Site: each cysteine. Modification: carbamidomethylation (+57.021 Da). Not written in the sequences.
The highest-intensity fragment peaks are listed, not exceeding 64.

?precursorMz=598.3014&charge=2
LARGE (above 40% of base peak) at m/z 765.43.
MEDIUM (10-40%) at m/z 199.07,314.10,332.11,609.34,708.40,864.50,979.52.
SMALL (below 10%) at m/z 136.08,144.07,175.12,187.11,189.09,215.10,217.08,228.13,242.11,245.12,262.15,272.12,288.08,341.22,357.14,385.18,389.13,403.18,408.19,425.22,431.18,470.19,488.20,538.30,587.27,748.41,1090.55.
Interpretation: DTDVGVALYSR
Confidence: 99%
Mods: none | Cleavages seen: 9 of 10 | Source protein: Heat shock protein 75 kDa, mitochondrial (LOC113508241, A0A7E5X1F1) | Position in protein: 352-362 | Residues whose order the peaks leave open: D1-T2
Peak labels: 175.12 (y1), 262.15 (y2), 425.22 (y3), 538.30 (y4), 609.34 (y5), 708.40 (y6), 765.43 (y7), 864.50 (y8), 979.52 (y9), 217.08 (b2), 332.11 (b3), 431.18 (b4), 488.20 (b5), 587.27 (b6), 245.12 (y2-NH3), 408.19 (y3-NH3), 748.41 (y7-NH3), 199.07 (b2-H2O), 314.10 (b3-H2O), 470.19 (b5-H2O), 189.09 (a2), 403.18 (a4), 187.11 (DV-CO internal), 215.10 (DV internal), 228.13 (GVA internal), 272.12 (DVG internal), 341.22 (GVAL internal), 136.08 (imm. Y)

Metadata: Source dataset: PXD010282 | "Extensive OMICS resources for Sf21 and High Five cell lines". Species in the dataset: Spodoptera frugiperda and Trichoplusia ni. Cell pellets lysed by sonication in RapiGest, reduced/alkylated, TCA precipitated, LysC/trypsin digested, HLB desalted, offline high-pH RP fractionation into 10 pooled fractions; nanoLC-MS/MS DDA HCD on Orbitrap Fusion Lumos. Conditions of this sample: strain: High Five; material: cells; extract: tryptic peptides, high pH reversed-phase prefractionated; method: MaxQuant Andromeda peak list, HCD FTMS. The protease here was trypsin. The software merged each recognised isotope cluster into one peak at charge 1.